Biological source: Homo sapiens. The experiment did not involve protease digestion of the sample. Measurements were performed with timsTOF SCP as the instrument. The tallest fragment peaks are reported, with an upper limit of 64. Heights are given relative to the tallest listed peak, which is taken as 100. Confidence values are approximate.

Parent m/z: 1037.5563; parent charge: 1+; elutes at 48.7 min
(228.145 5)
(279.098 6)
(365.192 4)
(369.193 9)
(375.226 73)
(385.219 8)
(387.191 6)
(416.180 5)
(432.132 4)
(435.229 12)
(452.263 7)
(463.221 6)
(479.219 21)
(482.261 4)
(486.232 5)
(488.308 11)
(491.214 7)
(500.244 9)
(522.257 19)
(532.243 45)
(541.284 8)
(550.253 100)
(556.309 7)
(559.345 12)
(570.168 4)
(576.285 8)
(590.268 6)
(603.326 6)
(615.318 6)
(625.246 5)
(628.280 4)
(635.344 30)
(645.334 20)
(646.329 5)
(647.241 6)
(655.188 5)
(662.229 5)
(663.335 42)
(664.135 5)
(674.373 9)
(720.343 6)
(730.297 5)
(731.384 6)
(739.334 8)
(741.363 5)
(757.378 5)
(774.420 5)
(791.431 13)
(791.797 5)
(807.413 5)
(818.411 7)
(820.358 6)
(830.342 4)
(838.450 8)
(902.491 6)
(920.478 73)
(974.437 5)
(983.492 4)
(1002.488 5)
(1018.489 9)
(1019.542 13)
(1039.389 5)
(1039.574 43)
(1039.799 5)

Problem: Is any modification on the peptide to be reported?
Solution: No, nothing to report.

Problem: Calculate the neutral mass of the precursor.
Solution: Neutral mass: 1036.549 Da; formula: (m/z − 1.00728) × 1.

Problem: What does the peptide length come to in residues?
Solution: 9 residues long.

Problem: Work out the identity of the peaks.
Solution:
* 375.226 = y3 +KEV
* 488.308 = y4 +I
* 559.345 = y5 +A
* 674.373 = y6 +D
* 479.219 = b4
* 550.253 = b5 +A
* 663.335 = b6 +I
* 791.431 = b7 +K
* 920.478 = b8 +E
* 532.243 = b5-H2O
* 522.257 = a5
* 635.344 = a6
* 1019.542 = precursor-H2O
* 279.098 = int. YD
* 463.221 = int. IYDA

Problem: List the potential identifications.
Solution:
  SIYDAIKEV: 0.99

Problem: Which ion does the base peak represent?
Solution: The signal at m/z 550.253 is annotated b5: the first 5 residues (SIYDA), charge 1+.

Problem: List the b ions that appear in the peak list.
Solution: b4, b5, b6, b7 and b8.

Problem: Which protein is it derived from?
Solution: Ras association domain-containing protein 5 (RASSF5, Q8WWW0), residues 260 to 268.

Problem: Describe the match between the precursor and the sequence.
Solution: The mass error is +4.8 ppm, as the calculated m/z is 1037.5514.